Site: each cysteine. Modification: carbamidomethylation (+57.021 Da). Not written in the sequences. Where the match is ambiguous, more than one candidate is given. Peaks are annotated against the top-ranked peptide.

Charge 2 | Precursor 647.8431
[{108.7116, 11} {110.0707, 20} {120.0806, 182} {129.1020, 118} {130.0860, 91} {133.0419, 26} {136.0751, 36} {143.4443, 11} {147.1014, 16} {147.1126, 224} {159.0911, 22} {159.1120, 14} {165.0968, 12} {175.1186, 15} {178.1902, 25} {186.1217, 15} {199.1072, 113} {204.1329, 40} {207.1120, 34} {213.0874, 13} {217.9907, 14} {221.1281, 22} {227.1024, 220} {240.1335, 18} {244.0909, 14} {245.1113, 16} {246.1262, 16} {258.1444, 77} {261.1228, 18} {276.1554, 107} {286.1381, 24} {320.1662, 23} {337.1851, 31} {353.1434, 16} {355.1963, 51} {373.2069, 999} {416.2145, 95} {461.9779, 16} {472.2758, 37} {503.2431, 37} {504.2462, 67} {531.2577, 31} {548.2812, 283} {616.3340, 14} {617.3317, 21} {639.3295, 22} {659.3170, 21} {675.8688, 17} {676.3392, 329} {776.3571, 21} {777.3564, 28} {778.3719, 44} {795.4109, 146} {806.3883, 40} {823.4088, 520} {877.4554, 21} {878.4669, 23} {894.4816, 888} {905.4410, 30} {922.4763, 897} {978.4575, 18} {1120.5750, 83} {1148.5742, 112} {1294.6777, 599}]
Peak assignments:
F immonium 120.08
y1-H2O 129.10
y1-NH3 130.09
Y immonium 136.08
y1 147.11
int(PE-CO) 199.11
int(PE) 227.10
int(DQ) 244.09
y2-H2O 258.14
y2 276.16
y3-H2O 355.20
y3 373.21
y4 472.28
int(LDQF) 504.25
b4-NH3 531.26
b4 548.28
precursor-NH3++ 639.33
b5-NH3 659.32
b5 676.34
a6 795.41
b6-NH3 806.39
b6 823.41
a7 894.48
b7 922.48
y9-H2O 1120.58
b9 1148.57
precursor 1294.68
Assignment: RYLDQFVPEK [secure]
Modifications: none; Mass error: -0.1 ppm; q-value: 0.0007; Neutral mass: 1293.672 Da

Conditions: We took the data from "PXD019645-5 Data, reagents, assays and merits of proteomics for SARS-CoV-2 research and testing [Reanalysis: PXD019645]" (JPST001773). Proteolytic enzyme: trypsin. Measurements were performed with Orbitrap Fusion Lumos as the instrument.